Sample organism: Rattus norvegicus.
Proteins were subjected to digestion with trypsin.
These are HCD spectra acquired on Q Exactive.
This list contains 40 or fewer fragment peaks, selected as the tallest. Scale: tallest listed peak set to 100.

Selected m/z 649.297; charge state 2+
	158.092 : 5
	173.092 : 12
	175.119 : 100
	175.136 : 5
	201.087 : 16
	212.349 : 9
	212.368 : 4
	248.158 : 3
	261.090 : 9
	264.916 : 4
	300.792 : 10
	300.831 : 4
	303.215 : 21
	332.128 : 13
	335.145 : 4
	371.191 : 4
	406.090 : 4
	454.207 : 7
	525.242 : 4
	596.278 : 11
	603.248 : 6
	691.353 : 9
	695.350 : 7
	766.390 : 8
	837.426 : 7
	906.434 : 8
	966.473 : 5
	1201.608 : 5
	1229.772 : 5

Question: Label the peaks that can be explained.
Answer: 175.119 -> y1 | 303.215 -> y2 | 454.207 -> y3 | 525.242 -> y4 | 596.278 -> y5 | 695.350 -> y6 | 766.390 -> y7 | 837.426 -> y8 | 966.473 -> y9 | 201.087 -> b2 | 332.128 -> b3 | 603.248 -> b6 | 158.092 -> y1-NH3 | 173.092 -> a2 | 261.090 -> internal EM | 371.191 -> internal EAAV

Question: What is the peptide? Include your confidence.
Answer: AEMEAAVAAC(triox)KR, 90%

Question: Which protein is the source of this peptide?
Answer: Methylmalonate-semialdehyde/malonate-semialdehyde dehydrogenase [acylating], mitochondrial (Aldh6a1, Q02253), residues 77 to 88.

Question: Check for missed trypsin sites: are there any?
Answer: The number of missed sites is 1: after K11.

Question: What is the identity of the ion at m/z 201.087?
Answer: m/z 201.087 is assigned as b2, that is, the first 2 residues (AE), charge 1+.

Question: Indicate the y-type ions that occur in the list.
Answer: y1, y2, y3, y4, y5, y6, y7, y8 and y9.